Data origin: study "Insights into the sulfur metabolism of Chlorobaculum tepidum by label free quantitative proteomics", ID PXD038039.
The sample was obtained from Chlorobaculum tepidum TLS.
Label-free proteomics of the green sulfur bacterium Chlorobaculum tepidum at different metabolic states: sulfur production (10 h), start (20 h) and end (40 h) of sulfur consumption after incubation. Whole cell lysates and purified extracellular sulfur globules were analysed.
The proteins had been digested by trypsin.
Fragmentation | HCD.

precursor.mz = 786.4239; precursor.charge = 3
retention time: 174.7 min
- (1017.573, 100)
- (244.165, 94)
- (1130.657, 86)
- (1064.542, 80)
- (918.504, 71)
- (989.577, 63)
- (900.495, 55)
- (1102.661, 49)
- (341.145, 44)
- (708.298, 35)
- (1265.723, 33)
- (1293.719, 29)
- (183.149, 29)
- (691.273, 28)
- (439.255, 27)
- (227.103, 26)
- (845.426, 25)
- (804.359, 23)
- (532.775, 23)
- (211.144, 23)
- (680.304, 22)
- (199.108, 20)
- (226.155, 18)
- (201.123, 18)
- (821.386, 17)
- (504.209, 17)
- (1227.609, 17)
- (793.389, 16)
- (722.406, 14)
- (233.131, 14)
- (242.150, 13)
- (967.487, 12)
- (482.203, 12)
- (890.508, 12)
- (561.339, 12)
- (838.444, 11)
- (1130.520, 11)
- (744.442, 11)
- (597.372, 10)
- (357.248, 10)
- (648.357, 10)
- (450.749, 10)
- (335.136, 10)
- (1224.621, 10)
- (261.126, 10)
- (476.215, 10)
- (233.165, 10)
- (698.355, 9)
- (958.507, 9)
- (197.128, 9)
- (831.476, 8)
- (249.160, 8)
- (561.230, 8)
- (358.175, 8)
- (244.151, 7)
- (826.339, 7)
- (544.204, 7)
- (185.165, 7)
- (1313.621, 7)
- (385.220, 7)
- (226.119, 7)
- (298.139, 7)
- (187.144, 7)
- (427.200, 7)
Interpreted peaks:
ion	m/z
int IP-CO	183.149
int PE-CO	199.108
a2+	201.123
int IP	211.144
y2-H2O+	226.155
int PE	227.103
int YP-CO	233.131
y4-NH3++	244.151
y2+	244.165
int YP	261.126
int NYG	335.136
int PEN	341.145
y3+	357.248
b3+	385.220
b8-H2O++	450.749
int NYGF	482.203
int YPEN	504.209
y9++	532.775
int PENYG	561.230
y5+	561.339
b5+	597.372
int PENYGF	708.298
b6+	744.442
b7+	831.476
y7+	838.444
a8+	890.508
b8-H2O+	900.495
b8+	918.504
y8+	967.487
a9+	989.577
b9+	1017.573
y9+	1064.542
a10+	1102.661
b10+	1130.657
y10+	1227.609
a11+	1265.723
b11+	1293.719
Possible sequences:
#1 LDRVLFSSVLYPENYGFIPK (99%)
PTMs: none
Molecular formula: C113H169N25O30
Explained intensity: 77%
Cleavages seen: 13 of 19
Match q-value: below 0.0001
Neutral mass: 2356.250 Da
Order not shown by the fragments: L1-R3, V4-L5, N14-Y15, G16-F17, P19-K20